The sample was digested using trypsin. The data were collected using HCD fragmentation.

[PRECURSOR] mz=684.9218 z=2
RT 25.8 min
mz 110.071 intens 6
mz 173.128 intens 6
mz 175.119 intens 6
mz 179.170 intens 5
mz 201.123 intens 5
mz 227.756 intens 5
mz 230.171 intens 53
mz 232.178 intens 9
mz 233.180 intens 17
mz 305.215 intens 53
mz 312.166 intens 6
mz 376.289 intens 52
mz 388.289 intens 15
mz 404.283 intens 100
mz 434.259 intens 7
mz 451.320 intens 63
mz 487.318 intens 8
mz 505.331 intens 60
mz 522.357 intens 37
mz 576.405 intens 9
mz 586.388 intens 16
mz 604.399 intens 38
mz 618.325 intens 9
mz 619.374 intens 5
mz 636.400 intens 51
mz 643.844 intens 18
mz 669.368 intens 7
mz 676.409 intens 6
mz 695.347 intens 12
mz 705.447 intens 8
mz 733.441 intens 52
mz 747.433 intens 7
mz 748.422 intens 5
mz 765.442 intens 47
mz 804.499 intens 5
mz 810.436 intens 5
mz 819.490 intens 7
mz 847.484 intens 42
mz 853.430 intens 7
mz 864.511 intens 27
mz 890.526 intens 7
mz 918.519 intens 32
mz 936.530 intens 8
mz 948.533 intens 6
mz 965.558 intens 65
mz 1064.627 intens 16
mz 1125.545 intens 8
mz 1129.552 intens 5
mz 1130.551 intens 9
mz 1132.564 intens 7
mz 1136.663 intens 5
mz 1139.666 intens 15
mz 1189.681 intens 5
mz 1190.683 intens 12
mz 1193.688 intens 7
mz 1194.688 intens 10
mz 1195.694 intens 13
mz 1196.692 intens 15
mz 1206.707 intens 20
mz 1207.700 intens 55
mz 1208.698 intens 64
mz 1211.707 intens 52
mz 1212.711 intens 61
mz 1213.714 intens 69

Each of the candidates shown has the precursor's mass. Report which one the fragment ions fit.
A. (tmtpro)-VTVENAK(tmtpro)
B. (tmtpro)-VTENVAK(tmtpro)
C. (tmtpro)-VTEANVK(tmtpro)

Choice A, (tmtpro)-VTVENAK(tmtpro). Matched ions (b and y): 12 for A, 9 for B and 6 for C.

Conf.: 0.99
Fragment annotation: internal-TV-CO = 173.128, internal-TV = 201.123, cleaved tag = 305.215, a1 = 376.289, b1 = 404.283, y1 = 451.320, b2-H2O = 487.318, b2 = 505.331, y2 = 522.357, a3 = 576.405, b3-H2O = 586.388, b3 = 604.399, y3-NH3 = 619.374, y3 = 636.400, parent-NH3(2+) = 676.409, a4 = 705.447, b4 = 733.441, y4-H2O = 747.433, y4-NH3 = 748.422, y4 = 765.442, a5 = 819.490, b5 = 847.484, y5 = 864.511, a6 = 890.526, b6 = 918.519, y6-NH3 = 948.533, y6 = 965.558